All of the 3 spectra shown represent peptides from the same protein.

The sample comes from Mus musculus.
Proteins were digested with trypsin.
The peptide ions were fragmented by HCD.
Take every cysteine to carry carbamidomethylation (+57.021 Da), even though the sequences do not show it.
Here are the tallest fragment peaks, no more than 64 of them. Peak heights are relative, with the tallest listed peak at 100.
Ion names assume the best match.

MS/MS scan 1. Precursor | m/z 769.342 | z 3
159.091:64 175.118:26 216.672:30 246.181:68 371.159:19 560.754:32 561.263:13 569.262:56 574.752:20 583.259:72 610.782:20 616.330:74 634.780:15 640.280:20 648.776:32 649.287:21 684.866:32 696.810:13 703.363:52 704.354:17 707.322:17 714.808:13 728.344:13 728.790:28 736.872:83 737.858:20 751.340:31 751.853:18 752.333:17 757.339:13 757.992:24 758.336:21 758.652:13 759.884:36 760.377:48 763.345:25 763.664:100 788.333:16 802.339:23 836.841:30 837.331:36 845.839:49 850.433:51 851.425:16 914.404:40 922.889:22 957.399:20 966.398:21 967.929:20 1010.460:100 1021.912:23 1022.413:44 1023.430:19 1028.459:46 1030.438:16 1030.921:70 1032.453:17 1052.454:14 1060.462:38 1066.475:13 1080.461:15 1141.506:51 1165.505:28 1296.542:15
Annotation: {"y2 +VK": 246.18, "y6": 616.33, "y7 +S": 703.36, "y8 +F": 850.43, "y9 +C": 1010.46, "y10 +M": 1141.51, "y12^2 +NH": 696.81, "y16^2": 967.93, "y18^2 +GQ": 1060.46, "b7": 914.40, "b8 +N": 1028.46, "b9 +H": 1165.51, "b9^2": 583.26, "b10 +M": 1296.54, "b10^2": 648.78, "b11^2 +C": 728.79, "b12^2 +F": 802.34, "b13^2 +S": 845.84, "b15^2 +PG": 922.89, "b16^2 +S": 966.40, "b17^2 +E": 1030.92, "b18^2 +V": 1080.46, "y13-18^2": 752.33, "y17-17^2": 1023.43, "b9-17^2": 574.75, "b10-17^2": 640.28, "b13-18^2": 836.84, "b13-17^2": 837.33, "b16-18^2": 957.40, "b17-18^2": 1021.91, "b17-17^2": 1022.41, "parent-18^3": 763.35, "parent-17^3": 763.66, "internal PGSE": 371.16, "W immonium": 159.09}
Likeliest peptide: WGQEQRENHMCFSPGSEVK
Confidence: confident, 99%

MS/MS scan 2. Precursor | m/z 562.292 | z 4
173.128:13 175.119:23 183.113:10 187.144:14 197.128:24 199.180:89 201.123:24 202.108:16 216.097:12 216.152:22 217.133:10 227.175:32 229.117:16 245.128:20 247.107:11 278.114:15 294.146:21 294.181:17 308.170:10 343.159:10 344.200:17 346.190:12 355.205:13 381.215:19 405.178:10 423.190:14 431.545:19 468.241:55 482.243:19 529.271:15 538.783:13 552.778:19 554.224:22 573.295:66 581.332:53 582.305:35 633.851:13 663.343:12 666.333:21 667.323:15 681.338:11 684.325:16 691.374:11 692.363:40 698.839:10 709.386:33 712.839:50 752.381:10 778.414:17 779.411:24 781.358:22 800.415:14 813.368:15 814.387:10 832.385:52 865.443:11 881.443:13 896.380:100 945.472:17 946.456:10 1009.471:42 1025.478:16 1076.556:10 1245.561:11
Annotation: {"y2 +FK": 294.18, "y3 +S": 381.22, "y4 +S": 468.24, "y5 +I": 581.33, "y6 +Q": 709.39, "b3 +LGH": 308.17, "b7": 800.42, "b8^2 +Y": 482.24, "b9 +L": 1076.56, "b9^2": 538.78, "b10^2 +S": 582.31, "b12^2 +M(+15.99)G": 684.33, "b13^2 +G": 712.84, "y6-18": 691.37, "y6-17": 692.36, "y6-18^2": 346.19, "b8-18": 945.47, "b8-17": 946.46, "b10-18^2": 573.30, "b16-17^2": 881.44, "internal LSM(+15.99)G": 405.18}
Likeliest peptide: LGHNQLHYLSM(+15.99)GGLQISSFK
Confidence: confident, 99%
Probably mixed in: ILDNLMEM(+15.99)K (2+), giving b2 227.18, y2 294.15, y3 423.19, y6 781.36, y7 896.38, y8 1009.47

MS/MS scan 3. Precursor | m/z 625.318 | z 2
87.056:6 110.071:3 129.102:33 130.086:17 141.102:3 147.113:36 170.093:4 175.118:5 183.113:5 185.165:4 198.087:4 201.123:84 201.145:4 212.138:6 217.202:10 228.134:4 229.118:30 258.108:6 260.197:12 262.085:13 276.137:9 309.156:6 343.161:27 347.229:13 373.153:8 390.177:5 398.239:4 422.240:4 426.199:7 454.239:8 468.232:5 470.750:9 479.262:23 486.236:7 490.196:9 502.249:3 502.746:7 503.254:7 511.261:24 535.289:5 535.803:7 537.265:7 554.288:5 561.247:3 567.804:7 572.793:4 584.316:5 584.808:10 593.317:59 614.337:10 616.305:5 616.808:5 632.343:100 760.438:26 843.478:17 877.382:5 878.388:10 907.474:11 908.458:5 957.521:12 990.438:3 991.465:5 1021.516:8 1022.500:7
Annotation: {"y1 +K": 147.11, "y2 +L": 260.20, "y3 +S": 347.23, "y5 +GM": 535.29, "y6 +P": 632.34, "y7 +K": 760.44, "y8 +M(+15.99)": 907.47, "y8^2": 454.24, "y9 +N": 1021.52, "y9^2": 511.26, "y10^2 +L": 567.80, "b2 +DL": 229.12, "b3 +N": 343.16, "b4 +M(+15.99)": 490.20, "b9": 990.44, "y1-18": 129.10, "y1-17": 130.09, "y6-18": 614.34, "y8-64": 843.48, "y8-64^2": 422.24, "y9-64": 957.52, "y9-64^2": 479.26, "y9-17^2": 502.75, "y10-64^2": 535.80, "b4-64": 426.20, "a2": 201.12, "parent-64^2": 593.32, "parent-18^2": 616.31, "parent-17^2": 616.81, "internal LN": 228.13, "internal NM(+15.99)": 262.09, "internal M(+15.99)K": 276.14, "internal PGMS": 373.15, "internal PGMSL": 486.24, "N immonium": 87.06}
Likeliest peptide: DLNM(+15.99)KPGMSLK
Confidence: confident, 99%

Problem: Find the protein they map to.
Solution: Galectin-2 (Lgals2, Q9CQW5).

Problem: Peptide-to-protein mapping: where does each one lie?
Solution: DLNMKPGMSLK (9-19), WGQEQRENHMCFSPGSEVK (65-83), LGHNQLHYLSMGGLQISSFK (109-128).

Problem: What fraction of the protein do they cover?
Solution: That is 50 of 130 residues, so 38%.